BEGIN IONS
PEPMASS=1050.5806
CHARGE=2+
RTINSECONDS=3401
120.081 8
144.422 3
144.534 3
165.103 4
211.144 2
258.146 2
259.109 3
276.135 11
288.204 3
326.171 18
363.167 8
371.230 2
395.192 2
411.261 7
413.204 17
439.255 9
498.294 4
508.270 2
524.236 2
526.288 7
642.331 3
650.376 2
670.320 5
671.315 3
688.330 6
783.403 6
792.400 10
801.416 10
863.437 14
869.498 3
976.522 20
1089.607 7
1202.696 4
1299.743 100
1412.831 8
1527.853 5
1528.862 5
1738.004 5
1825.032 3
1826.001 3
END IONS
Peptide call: FQSPLDIPLILAGNFGELR
Match confidence: confident
Competing matches: n/a
Modifications: none
Monoisotopic mass: 2099.1415 Da
Mass error: +2.4 ppm
Matched intensity: 86%
Backbone bonds with an ion: 11 of 18
Protein: Peptidase M23 (Celly_0022, F0RFB5)
Residues: 27-45
Measured neutral mass: 2099.147 Da
Order taken from the database: F1-Q2, P4-L5, G13-E17, L18-R19
Marked peaks:
ion	m/z
y12	1299.743
y9	976.522
int PLD	326.171
int SPLD	413.204
y8	863.437
b2	276.135
y7	792.400
b7	801.416
int PLDI	439.255
y13	1412.831
b3	363.167
immonium F	120.081
y10	1089.607
b7-H2O	783.403
b6	688.330
b6-H2O	670.320
y14 M+1	1528.862
y14	1527.853
y16	1738.004
y11	1202.696
y2	288.204
y16²⁺	869.498
y17	1825.032
b2-NH3	259.109
y12²⁺	650.376
int PL	211.144

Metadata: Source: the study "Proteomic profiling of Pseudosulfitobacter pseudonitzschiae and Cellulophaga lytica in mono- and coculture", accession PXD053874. Organisms in this study: Cellulophaga lytica and Pseudosulfitobacter pseudonitzschiae. Conditions of this sample: material: cells from agar colonies; medium: RMAR agar (1.2% agar). Digested with trypsin. Acquired on Orbitrap Exploris 480 with HCD.